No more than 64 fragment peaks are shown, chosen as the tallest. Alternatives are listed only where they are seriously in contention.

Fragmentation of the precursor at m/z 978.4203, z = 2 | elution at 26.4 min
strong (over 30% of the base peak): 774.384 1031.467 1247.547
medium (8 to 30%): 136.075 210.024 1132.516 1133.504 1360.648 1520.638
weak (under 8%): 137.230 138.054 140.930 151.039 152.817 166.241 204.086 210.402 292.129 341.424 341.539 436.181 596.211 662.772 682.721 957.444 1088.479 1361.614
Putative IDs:
1. GSYQC[+57.0215]IDTPC[+57.0215]PPNYQR | very likely
Modifications: carbamidomethylation on C5 and carbamidomethylation on C10
Calculated mass: 1954.8302 Da
Error: -2.1 ppm
Intensity explained: 68%
Bonds covered: 6 of 15
Protein match: Hemicentin-1 (HMCN1, Q96RW7)
Species: Homo sapiens
Precursor neutral mass: 1954.826 Da
Fragment assignments:
136.075  immonium Y
292.129  int. YQ
436.181  b4
596.211  b5
774.384  y6
1031.467  y8
1132.516  y9
1247.547  y10

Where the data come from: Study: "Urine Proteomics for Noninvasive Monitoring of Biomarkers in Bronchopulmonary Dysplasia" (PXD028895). The sample analysed here came from Homo sapiens. Experimental condition: material: urine; time: within 72 hours of birth; extract: MStern Blotting tryptic digest. For digestion, trypsin was used. The peptide ions were fragmented by HCD; the mass spectrometer was Q Exactive.